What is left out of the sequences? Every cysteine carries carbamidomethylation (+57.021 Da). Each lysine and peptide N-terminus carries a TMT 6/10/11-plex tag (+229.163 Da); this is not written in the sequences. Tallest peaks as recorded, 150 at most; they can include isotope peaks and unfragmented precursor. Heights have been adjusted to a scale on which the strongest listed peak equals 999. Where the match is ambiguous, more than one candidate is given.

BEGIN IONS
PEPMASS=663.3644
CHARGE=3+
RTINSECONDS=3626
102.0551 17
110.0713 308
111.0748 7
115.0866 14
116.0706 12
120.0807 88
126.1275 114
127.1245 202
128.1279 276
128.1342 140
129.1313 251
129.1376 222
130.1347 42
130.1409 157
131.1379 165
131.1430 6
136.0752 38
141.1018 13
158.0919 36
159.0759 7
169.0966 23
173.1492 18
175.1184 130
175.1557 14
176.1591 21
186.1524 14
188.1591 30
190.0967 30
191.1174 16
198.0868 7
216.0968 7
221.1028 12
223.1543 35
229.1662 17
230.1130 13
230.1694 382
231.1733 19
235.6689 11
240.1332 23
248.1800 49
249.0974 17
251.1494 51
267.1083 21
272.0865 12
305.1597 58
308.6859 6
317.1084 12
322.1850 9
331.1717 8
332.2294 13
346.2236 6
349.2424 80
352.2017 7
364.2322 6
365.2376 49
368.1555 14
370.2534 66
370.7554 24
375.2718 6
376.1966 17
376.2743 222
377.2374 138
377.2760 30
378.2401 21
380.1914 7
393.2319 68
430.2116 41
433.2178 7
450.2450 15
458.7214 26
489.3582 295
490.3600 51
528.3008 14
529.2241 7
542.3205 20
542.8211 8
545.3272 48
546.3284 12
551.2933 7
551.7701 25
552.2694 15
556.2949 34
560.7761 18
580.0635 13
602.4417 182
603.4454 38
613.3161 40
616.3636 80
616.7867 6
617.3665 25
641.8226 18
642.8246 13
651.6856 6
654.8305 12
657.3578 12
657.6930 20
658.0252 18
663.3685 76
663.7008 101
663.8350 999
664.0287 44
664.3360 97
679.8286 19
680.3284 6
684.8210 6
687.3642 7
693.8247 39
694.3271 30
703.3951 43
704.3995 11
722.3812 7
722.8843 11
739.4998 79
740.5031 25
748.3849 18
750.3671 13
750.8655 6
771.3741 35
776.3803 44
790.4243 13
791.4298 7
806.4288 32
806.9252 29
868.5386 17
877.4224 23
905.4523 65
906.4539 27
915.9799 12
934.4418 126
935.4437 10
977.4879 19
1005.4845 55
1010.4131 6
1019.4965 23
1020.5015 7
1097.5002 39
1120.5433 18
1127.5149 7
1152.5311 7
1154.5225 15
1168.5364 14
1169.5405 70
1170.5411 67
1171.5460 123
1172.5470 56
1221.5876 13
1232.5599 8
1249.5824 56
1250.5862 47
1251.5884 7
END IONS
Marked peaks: 230.1694: cleaved tag, 110.0713: immonium H, 489.3582: y2, 128.1279: reporter, 129.1313: reporter, 129.1376: reporter, 376.2743: y1, 127.1245: reporter, 602.4417: y3, 131.1379: reporter, 130.1409: reporter, 128.1342: reporter, 377.2374: b1, 126.1275: reporter, 663.7008: precursor(3+) isotope, 120.0807: immonium F, 616.3636: b4, 349.2424: a1, 739.4998: y4, 663.3685: precursor(3+), 370.2534: y4(2+), 905.4523: b7, 1249.5824: b10, 490.3600: y2 isotope, 251.1494: HL internal, 545.3272: b3, 1250.5862: b10 isotope, 703.3951: b5, 130.1347: reporter, 693.8247: b11(2+), 603.4454: y3 isotope, 223.1543: HL-28 internal, 806.4288: y13(2+), 694.3271: b11(2+) isotope, 377.2760: y1 isotope, 806.9252: y13(2+) isotope, 906.4539: b7 isotope, 740.5031: y4 isotope, 617.3665: b4 isotope, 370.7554: y4(2+) isotope, 169.0966: PA internal, 240.1332: PAA internal, 1019.4965: b8, 378.2401: b1 isotope, 267.1083: EH internal, 542.3205: y7(2+), 657.6930: precursor-17(3+), 231.1733: cleaved tag isotope, 1120.5433: b9, 658.0252: precursor-17(3+) isotope, 868.5386: y5, 102.0551: immonium E, 249.0974: EH-18 internal, 368.1555: TEH internal, 141.1018: PA-28 internal, 1221.5876: a10, 750.3671: b12(2+), 230.1130: AAS internal, 790.4243: b6, 657.3578: precursor-18(3+), 317.1084: SDN internal, 546.3284: b3 isotope, 722.8843: y11(2+) isotope, 704.3995: b5 isotope, 542.8211: y7(2+) isotope, 1232.5599: b10-17, 198.0868: NT-18 internal, 380.1914: EHL internal, 1020.5015: b8 isotope, 722.3812: y11(2+), 159.0759: AS internal, 216.0968: NT internal, 529.2241: PAASSD internal, 791.4298: b6 isotope, 111.0748: immonium H isotope, 1251.5884: b10 2nd isotope, 684.8210: b11-18(2+), 131.1430: reporter, 750.8655: b12(2+) isotope, 364.2322: HLI internal
Peptide call: FPAASSDNTEHLIK
Reliability: 99%
Modifications: only the fixed ones; Calculated mass: 1987.0780 Da; Precursor mass error: -3.3 ppm; Bonds covered: 12 of 13; Species: Mus musculus; Neutral mass: 1987.071 Da

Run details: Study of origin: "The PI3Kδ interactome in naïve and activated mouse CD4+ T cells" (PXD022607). The sample under study is from Mus musculus. Experimental condition: material: CD4+ T cell blasts; extract: streptavidin affinity purification; mixed: p110δ-AviTag vs control pull-down, unstimulated vs TCR-stimulated. Protease for the digest: trypsin. Acquisition: HCD on Q Exactive Plus.